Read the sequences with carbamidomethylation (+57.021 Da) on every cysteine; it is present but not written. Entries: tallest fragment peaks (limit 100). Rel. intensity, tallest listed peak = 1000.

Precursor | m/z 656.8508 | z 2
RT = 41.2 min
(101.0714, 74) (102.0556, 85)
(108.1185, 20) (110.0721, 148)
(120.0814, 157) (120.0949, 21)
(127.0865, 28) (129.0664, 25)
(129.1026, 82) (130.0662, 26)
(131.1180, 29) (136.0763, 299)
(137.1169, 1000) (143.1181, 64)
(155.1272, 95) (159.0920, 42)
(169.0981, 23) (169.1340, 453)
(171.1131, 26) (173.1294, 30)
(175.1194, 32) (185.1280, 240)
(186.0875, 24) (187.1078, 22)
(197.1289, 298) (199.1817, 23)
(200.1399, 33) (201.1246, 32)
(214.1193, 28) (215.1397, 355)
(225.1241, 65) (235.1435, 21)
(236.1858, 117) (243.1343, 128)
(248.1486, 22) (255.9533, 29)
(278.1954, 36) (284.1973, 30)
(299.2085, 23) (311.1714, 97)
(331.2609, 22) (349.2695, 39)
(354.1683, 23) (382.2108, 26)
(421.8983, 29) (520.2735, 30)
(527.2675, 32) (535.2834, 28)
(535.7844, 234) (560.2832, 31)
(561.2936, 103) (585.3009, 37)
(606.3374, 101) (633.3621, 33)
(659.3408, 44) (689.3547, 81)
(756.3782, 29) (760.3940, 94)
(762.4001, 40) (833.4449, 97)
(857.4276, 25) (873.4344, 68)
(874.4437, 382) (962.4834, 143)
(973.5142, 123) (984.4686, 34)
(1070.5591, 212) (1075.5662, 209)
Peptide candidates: {"ELPVNAQNYVR(+10.01)": 0.99}
Precursor mass error: +4.6 ppm
Explained intensity: 40%
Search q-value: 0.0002
Protein match: Adenylosuccinate synthetase isozyme 2 (ADSS2, P30520)
Observed mass: 1311.687 Da
Order not shown by the fragments: E1-L2, N8-Y9
What each peak is: y7 (874.44), a2 (215.14), imm(Y) (136.08), y1 (185.13), y9^2 (535.78), y9 (1070.56), b2 (243.13), y8 (973.51), y4 (561.29), int. PVN (311.17), y6 (760.39), a1 (102.06), y5 (689.35), imm(Q) (101.07), b2-H2O (225.12), y9-NH3^2 (527.27), y2 (284.20), b5-H2O (535.28), int. PVNA (382.21), y7-NH3 (857.43)

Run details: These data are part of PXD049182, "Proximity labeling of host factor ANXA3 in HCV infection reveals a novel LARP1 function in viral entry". SILAC-labeled Huh7.5 cells, biotin labeling, streptavidin pull-down of mixed light/heavy lysates, SDS-PAGE and in-gel trypsin digestion; nanoAcquity C18 60 min gradient, Q Exactive DDA top15 HCD. Conditions of this sample: organism: Homo sapiens; hepatitis C virus; strain: Huh7.5; material: cell lysate streptavidin pull-down; extract: biotinylated proteins, streptavidin enrichment, in-gel trypsin digest. Digestion was done with trypsin. The instrument was Q Exactive, and the fragmentation method was HCD.